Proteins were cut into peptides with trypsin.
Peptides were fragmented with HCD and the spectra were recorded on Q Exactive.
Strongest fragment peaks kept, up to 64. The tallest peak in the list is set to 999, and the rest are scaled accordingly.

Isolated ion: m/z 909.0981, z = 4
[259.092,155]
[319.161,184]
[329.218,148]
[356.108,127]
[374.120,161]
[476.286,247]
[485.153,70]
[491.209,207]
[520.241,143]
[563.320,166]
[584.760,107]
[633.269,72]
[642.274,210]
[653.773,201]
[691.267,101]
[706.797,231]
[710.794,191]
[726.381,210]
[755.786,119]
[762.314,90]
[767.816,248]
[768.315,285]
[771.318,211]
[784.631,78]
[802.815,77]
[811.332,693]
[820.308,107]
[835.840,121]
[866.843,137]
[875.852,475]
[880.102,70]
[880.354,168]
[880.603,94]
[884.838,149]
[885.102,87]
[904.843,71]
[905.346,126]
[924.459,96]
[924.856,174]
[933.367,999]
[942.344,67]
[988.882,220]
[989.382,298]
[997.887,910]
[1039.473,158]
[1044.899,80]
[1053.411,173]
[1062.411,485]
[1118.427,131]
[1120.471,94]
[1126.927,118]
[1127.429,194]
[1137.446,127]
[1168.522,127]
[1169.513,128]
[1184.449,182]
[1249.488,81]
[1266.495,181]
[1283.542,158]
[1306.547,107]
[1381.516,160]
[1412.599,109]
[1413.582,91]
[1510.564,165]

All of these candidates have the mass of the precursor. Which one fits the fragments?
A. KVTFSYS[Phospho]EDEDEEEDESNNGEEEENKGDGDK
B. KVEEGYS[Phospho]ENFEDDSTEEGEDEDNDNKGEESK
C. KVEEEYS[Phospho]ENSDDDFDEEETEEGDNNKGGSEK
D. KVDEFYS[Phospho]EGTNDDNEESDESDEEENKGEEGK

The answer is A, KVTFSYS[Phospho]EDEDEEEDESNNGEEEENKGDGDK.

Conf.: 98%
Ions assigned:
internal EE	259.092
y3	319.161
b3	329.218
internal EDE-H2O	356.108
internal EDE	374.120
b4	476.286
y5	491.209
b9-H3PO4^2+	520.241
b5	563.320
b10-H3PO4^2+	584.760
b11-H3PO4^2+	642.274
y12^2+	653.773
b11^2+	691.267
b12-H3PO4^2+	706.797
y13^2+	710.794
b6	726.381
b12^2+	755.786
y14^2+	767.816
y14^2+ 13C	768.315
b13-H3PO4^2+	771.318
y15-NH3^2+	802.815
y15^2+	811.332
b13^2+	820.308
b14-H3PO4^2+	835.840
y16-H2O^2+	866.843
y16^2+	875.852
p-NH3^4+	904.843
y17-NH3^2+	924.856
y17^2+	933.367
b15^2+	942.344
y18-H2O^2+	988.882
y18-NH3^2+	989.382
y18^2+	997.887
b9-H3PO4	1039.473
y19-H2O^2+	1053.411
y19^2+	1062.411
y20-NH3^2+	1118.427
y10	1120.471
y20^2+	1126.927
y20^2+ 13C	1127.429
b9	1137.446
b10-H3PO4	1168.522
y21^2+	1184.449
b10	1266.495
b11-H3PO4	1283.542
y12	1306.547
b11	1381.516
b12-H3PO4	1412.599
b12	1510.564